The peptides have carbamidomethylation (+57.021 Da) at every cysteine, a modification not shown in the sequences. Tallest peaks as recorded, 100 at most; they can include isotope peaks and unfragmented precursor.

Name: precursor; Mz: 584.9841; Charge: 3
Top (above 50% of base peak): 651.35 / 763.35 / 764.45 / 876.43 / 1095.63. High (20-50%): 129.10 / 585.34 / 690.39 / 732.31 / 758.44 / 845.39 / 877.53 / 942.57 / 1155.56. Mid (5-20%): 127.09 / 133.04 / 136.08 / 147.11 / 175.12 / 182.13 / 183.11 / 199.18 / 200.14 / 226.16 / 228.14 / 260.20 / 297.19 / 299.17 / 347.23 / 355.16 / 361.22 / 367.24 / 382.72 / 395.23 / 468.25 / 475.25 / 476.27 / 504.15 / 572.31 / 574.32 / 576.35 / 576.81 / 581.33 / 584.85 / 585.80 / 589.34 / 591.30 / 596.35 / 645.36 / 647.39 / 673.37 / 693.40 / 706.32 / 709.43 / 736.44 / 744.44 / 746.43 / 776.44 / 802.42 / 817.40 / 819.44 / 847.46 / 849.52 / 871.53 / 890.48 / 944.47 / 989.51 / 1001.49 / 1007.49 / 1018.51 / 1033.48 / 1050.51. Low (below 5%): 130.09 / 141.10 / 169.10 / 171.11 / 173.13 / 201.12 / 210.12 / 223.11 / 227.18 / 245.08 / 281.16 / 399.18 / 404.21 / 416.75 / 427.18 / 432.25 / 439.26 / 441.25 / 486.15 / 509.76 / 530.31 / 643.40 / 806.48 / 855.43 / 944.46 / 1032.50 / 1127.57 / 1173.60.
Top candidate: APKPGAELLLGDDESIK (secure, 99%)
Chemical formula: C77H129N19O27 | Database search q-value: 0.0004 | Order not shown by the fragments: A1-P2, P4-E7
Peak annotations: 147.11 y1; 260.20 y2; 347.23 y3; 476.27 y4; 591.30 y5; 706.32 y6; 763.35 y7; 876.43 y8; 989.51 y9; 169.10 b2; 297.19 b3; 651.35 b7; 382.72 b8++; 439.26 b9++; 129.10 y1-H2O; 130.09 y1-NH3; 746.43 b8-H2O; 141.10 a2; 355.16 internal PGAE; 468.25 internal PGAEL; 581.33 internal PGAELL

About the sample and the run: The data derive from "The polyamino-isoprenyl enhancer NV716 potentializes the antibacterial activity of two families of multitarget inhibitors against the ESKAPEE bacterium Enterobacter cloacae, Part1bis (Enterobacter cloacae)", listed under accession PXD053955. Material from Enterobacter cloacae was analysed. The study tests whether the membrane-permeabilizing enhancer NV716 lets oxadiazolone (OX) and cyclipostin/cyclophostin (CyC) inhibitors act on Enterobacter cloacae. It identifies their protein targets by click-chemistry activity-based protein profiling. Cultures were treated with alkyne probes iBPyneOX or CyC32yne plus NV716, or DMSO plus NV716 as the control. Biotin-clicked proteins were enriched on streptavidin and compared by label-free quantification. The sample: strain: ATCC 23355; material: cell lysate; extract: streptavidin enrichment of click-labelled proteins. Digestion: trypsin. The mass spectrometer used for acquisition was Q Exactive Plus. Fragments with a clear isotope pattern were recalculated as singly charged ions.